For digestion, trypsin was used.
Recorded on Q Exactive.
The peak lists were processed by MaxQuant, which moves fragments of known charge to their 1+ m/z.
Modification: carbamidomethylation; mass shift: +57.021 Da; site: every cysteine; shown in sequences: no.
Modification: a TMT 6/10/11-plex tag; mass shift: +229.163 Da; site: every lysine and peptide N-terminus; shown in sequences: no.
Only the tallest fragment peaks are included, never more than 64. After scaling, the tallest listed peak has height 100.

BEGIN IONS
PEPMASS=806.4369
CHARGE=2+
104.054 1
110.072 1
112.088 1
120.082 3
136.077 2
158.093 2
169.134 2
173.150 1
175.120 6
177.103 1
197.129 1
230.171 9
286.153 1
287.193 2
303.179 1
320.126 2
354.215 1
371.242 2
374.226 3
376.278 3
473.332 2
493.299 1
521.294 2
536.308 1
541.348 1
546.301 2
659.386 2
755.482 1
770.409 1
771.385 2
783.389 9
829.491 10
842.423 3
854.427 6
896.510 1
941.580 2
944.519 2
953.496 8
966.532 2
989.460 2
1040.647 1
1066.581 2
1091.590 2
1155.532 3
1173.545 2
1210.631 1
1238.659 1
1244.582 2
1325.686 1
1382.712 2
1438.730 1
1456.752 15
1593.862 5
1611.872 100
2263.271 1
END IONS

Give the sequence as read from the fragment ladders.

A neutral mass of 1610.859 Da follows from the precursor at m/z 806.4369 with charge 2+.

The y ions, taken from the C-terminus, build up from water plus a proton (19.018):
y1 175.120: +156.102 = R
y? 303.179: +128.059 = a gap that fits Q, or A + G (order open)
y? 546.301: +243.122 = a gap that fits R + S (order open)
y? 659.386: +113.085 = L/I
y? 829.491: +170.105 = a gap that fits A + V, or G + L/I (order open)
y? 944.519: +115.028 = D
y? 1091.590: +147.071 = F
y? 1238.659: +147.069 = F
y? 1325.686: +87.027 = S
How far from the last y ion to MH+? 286.18 = G with the terminal +229.16

b series, reading in from the N-terminus, initial value a proton (1.007):
b1 287.193: +286.186 = G with the terminal +229.16
b2 374.226: +87.033 = S
b3 521.294: +147.068 = F
b5 783.389: +262.095 = a gap that fits D + F, or M + M (order open)
b6 854.427: +71.038 = A
b7 953.496: +99.069 = V
b8 1066.581: +113.085 = L/I
b10 1210.631: +144.050 = a gap that fits G + S (order open)

Between the cleavages of b 1210.631 and y 303.179, by the precursor mass: 99.06 = V

The steps fix GSFFDAVL{144.050}V{128.059}R, where a mass stands for residues that they leave open. Each L may be isoleucine.

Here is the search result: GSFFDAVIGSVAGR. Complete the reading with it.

- GS: calculated 144.053, observed 144.050
- AG: calculated 128.059, observed 128.059
Peptide mass: 1610.862 Da (calculated).

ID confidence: 99%
Annotation: {"imm. R-NH3": 112.088, "imm. F": 120.082, "y1-NH3": 158.093, "y1": 175.120, "cleaved tag": 230.171, "y3-NH3": 286.153, "b1": 287.193, "y3": 303.179, "b2": 374.226, "a3": 493.299, "b3": 521.294, "y6": 546.301, "y7": 659.386, "b5": 783.389, "y9": 829.491, "b6": 854.427, "y10": 944.519, "b7": 953.496, "b8": 1066.581, "y11": 1091.590, "b10": 1210.631, "y12": 1238.659, "y13": 1325.686, "parent": 1611.872}